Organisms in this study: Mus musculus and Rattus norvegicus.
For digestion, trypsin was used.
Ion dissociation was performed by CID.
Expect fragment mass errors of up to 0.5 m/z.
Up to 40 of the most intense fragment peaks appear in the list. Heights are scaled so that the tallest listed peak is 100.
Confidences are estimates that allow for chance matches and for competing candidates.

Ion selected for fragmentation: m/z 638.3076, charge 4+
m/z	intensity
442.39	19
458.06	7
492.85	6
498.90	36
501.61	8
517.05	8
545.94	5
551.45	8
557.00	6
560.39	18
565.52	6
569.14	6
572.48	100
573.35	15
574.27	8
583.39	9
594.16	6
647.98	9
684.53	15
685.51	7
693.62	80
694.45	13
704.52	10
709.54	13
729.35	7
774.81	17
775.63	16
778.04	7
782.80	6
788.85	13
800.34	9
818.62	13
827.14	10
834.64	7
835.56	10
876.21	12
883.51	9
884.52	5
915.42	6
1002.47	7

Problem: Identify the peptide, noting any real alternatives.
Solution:
#1 ADARQEEDSYEIFIC[Propionamide]HANVIR (probable)

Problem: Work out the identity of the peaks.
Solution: 442.39 [y7(2+)], 498.90 [y8(2+)], 572.48 [y5], 573.35 [y5+i], 583.39 [b10(2+)], 647.98 [b11(2+)], 693.62 [y11(2+)], 704.52 [b12(2+)], 709.54 [y6], 774.81 [y12(2+)], 778.04 [b13(2+)], 788.85 [y19(3+)], 800.34 [b7], 818.62 [y13(2+)], 834.64 [b14(2+)], 876.21 [y14(2+)], 883.51 [y7], 884.52 [y7+i], 915.42 [b8], 1002.47 [b9]

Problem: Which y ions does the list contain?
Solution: y5, y6, y7, y8, y11, y12, y13, y14 and y19.